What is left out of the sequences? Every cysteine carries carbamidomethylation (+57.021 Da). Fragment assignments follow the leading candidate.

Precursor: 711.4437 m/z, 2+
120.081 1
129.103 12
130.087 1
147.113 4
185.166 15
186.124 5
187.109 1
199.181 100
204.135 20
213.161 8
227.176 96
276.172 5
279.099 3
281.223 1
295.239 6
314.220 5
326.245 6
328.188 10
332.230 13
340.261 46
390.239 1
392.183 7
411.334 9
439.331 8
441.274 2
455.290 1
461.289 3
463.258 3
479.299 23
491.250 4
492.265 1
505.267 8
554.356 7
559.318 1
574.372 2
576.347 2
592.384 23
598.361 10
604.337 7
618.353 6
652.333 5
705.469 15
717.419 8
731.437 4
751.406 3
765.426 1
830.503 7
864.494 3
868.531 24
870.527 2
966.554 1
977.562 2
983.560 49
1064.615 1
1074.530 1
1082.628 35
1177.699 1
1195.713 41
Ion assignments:
y1: 147.113
y2: 204.135
y3: 332.230
y4: 479.299
y5: 592.384
y6: 705.469
y7: 868.531
y8: 983.560
y9: 1082.628
y10: 1195.713
y10++: 598.361
b2: 227.176
b3: 340.261
b4: 439.331
b5: 554.356
b6: 717.419
b7: 830.503
y1-H2O: 129.103
y1-NH3: 130.087
y2-H2O: 186.124
y2-NH3: 187.109
y3-H2O: 314.220
y4-H2O: 461.289
y9-H2O: 1064.615
y10-H2O: 1177.699
a2: 199.181
a4: 411.334
LV-CO internal: 185.166
LV internal: 213.161
FK internal: 276.172
DY internal: 279.099
ILV internal: 326.245
LVD internal: 328.188
YIL internal: 390.239
DYI internal: 392.183
ILVD internal: 441.274
LVDY internal: 491.250
DYIL internal: 505.267
imm F: 120.081
Leading candidate: LILVDYILFKGK
Est. probability: 0.99
Not ruled out: none found
Modified residues: none
Monoisotopic mass: 1420.8694 Da
Precursor error: +2.4 ppm
Bonds covered: 10 of 11
From protein: Protein Z-dependent protease inhibitor (SERPINA10, Q9UK55)
Position in protein: 230-241
Protein's organism: Homo sapiens
Neutral mass: 1420.873 Da

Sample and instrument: Taxon: Homo sapiens. Protease: trypsin. The spectra were recorded with HCD fragmentation.